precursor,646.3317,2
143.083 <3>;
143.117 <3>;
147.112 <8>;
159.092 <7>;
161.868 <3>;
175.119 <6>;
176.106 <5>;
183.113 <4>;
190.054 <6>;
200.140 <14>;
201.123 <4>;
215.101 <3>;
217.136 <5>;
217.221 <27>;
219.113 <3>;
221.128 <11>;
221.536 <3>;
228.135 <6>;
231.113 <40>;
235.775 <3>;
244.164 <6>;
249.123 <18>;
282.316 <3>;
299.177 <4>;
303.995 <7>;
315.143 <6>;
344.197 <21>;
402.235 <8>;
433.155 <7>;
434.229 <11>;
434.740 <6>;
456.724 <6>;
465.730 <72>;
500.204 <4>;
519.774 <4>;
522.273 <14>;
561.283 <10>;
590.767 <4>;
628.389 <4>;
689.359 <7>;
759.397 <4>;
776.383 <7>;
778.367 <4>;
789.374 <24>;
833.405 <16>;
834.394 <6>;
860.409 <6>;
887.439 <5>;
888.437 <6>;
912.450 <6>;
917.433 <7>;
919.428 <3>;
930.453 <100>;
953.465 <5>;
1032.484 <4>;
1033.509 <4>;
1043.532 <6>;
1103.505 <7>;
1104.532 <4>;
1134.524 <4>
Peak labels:
147.11,y1
402.24,y4
689.36,y7
776.38,y8
833.41,y9
930.45,y10
465.73,y10^2+
1043.53,y11
522.27,y11^2+
249.12,b2
912.45,y10-H2O
456.72,y10-H2O^2+
231.11,b2-H2O
344.20,b3-H2O
221.13,a2
Interpretation: FTLPGSGTEGPTK (prob. 99%)
Modified residues: none
Explained intensity: 56%
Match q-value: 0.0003
Protein: Protein rogdi homolog (ROGDI, Q148F6)
Order not shown by the fragments: F1-T2, G7-E9, G10-T12

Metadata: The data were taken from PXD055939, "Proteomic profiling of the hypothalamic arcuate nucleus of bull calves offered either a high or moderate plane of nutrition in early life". Material from Bos taurus was analysed. Tissue homogenised with beads, protein extracted and digested with the PreOmics iST kit; peptides in 3% acetonitrile/0.1% formic acid analysed by label-free nanoLC-MS/MS on an M-Class UPLC coupled to a Q Exactive HF-X; MaxQuant/Andromeda search. Recorded for this sample: material: hypothalamic arcuate nucleus. For digestion, trypsin was used. Ion dissociation was performed by HCD.